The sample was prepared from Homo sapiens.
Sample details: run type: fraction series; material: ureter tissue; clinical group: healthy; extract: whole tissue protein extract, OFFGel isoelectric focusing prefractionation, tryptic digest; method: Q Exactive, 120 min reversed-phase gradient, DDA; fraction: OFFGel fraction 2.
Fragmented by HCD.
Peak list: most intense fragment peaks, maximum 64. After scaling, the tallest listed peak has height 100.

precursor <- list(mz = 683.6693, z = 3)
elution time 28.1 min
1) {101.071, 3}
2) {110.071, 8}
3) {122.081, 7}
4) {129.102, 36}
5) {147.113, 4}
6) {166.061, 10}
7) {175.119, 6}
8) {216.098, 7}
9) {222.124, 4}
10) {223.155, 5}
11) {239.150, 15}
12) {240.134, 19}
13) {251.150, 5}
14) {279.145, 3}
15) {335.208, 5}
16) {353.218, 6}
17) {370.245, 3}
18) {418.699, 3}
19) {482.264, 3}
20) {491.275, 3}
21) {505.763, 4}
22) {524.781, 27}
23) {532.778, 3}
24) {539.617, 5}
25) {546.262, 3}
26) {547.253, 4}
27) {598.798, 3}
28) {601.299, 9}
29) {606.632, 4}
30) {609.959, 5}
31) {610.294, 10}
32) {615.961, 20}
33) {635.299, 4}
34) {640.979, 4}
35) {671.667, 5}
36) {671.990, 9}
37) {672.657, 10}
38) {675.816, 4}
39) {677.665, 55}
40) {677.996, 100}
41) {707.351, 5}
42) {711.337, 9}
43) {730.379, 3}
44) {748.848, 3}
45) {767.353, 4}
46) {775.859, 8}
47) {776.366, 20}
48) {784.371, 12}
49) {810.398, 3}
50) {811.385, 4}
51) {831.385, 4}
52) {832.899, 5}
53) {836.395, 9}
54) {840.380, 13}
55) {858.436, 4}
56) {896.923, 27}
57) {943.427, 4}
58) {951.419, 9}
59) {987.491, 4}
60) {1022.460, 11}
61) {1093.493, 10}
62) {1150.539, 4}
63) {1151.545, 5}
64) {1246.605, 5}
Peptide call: QKLEEAEKAADESERGMK - almost certain
Modifications: none
Calculated monoisotopic mass: 2047.9844 Da
Precursor mass error: +0.8 ppm
Matched intensity: 61%
Order not fixed by the main ion series: E7-K8, S13-E14, R15-M17
Annotated peaks: 678.00 = precursor-NH3+++; 677.67 = precursor-H2O+++; 129.10 = y1-H2O; 896.92 = y16++; 240.13 = b2-NH3; 239.15 = b2-H2O; 840.38 = y15++; 1022.46 = y9; 1093.49 = y10; 836.40 = y7; 711.34 = y13++; 951.42 = y8; 775.86 = y14++; 353.22 = b3-NH3; 707.35 = y6; 640.98 = y17+++; 943.43 = b17-NH3++; 547.25 = y10++; 767.35 = y14-NH3++; 147.11 = y1; 505.76 = b9-NH3++; 811.39 = b7-NH3; 675.82 = y12++; 370.25 = b3; 491.28 = y4; 418.70 = y7++; 810.40 = b7-H2O; 101.07 = a1; 598.80 = b11-NH3++; 482.26 = b4-NH3